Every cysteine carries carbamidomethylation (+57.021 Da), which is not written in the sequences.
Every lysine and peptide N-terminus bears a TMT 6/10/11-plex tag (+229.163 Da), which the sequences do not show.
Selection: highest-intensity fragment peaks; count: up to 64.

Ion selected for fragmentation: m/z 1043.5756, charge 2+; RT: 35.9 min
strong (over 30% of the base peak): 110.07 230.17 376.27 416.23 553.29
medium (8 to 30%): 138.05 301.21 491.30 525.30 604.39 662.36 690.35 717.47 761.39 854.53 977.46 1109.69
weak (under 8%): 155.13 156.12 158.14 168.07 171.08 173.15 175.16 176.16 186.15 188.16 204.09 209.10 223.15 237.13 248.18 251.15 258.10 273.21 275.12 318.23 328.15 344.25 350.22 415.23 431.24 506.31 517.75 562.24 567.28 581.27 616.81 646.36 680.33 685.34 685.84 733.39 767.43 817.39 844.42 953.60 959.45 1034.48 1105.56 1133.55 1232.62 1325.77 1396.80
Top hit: ADHHATN(deam)GVVHLIDK
Certainty: confident, 99%
Runners-up: -
Modified residues: deamidation on N7
Elemental formula: C86[13C]8H150N24[15N]2O27
Precursor error: -0.3 ppm
Explained intensity: 86%
Backbone bonds with an ion: 13 of 14
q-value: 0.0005
Precursor neutral mass: 2085.137 Da
Residues whose order the peaks leave open: T6-N7
Assignments:
b2: 416.23
y1: 376.27
tag ion: 230.17
b3: 553.29
immonium H: 110.07
y2: 491.30
y3: 604.39
b4: 690.35
y5: 854.53
b7: 977.46
y4: 717.47
a3: 525.30
a4: 662.36
y8: 1109.69
b1: 301.21
b5: 761.39
y6: 953.60
int(HH): 275.12
b9: 1133.55
a1: 273.21
b9^2: 567.28
b10: 1232.62
int(HL): 251.15
b10^2: 616.81
int(HA): 209.10
b8^2: 517.75
a9: 1105.56
y11: 1396.80
b8: 1034.48
y10: 1325.77
int(VH): 237.13
b11^2 13C: 685.84
b11^2: 685.34
y12^2: 767.43
b6-H2O: 844.42
int(VHL): 350.22
b7-H2O: 959.45
int(HL-CO): 223.15
a5: 733.39

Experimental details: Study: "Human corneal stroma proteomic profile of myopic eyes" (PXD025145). Organism(s): Homo sapiens. Sample conditions: run type: fraction series; material: corneal stroma tissue (surgical lenticule); clinical group: myopia; tmt channels: low myopia (3 pools) and high myopia (3 pools); fraction: fraction 5. Protein cleavage by trypsin. How were the spectra acquired? On Q Exactive, using HCD.